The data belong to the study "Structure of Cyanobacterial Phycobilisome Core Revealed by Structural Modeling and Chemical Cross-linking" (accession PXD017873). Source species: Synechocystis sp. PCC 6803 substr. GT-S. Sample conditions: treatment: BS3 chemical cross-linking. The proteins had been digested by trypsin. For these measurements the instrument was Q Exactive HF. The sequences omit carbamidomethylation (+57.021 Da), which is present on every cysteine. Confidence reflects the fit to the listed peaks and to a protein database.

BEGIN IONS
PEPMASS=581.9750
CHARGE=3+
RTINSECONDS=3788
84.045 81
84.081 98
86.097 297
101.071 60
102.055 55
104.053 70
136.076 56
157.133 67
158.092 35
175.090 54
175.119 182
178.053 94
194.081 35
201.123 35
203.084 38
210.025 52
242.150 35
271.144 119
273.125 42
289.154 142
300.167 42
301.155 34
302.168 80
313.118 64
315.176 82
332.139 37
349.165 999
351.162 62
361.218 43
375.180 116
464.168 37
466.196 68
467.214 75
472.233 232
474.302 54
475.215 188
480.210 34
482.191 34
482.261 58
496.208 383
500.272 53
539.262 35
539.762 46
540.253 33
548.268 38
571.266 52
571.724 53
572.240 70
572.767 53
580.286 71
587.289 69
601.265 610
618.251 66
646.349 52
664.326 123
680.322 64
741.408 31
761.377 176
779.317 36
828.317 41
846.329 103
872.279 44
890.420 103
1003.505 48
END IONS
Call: LSVAEIQLEN(deam)GDISVR (confidence 0.99)
Monoisotopic mass: 1742.9050 Da
Precursor error: -1.1 ppm
Share of listed intensity explained: 21%
Bonds covered: 9 of 15
Protein match: Phycobiliprotein ApcE (apcE, Q55544)
Protein's organism: Synechocystis sp.
Neutral mass: 1742.903 Da
Matched peaks:
immonium E-H2O	84.045
immonium L/I	86.097
immonium Q	101.071
immonium E	102.055
y1-NH3	158.092
y1	175.119
b2	201.123
y3	361.218
y4	474.302
b5-H2O	482.261
b5	500.272
y6	646.349
b7	741.408
y7	761.377
y8	890.420
y9	1003.505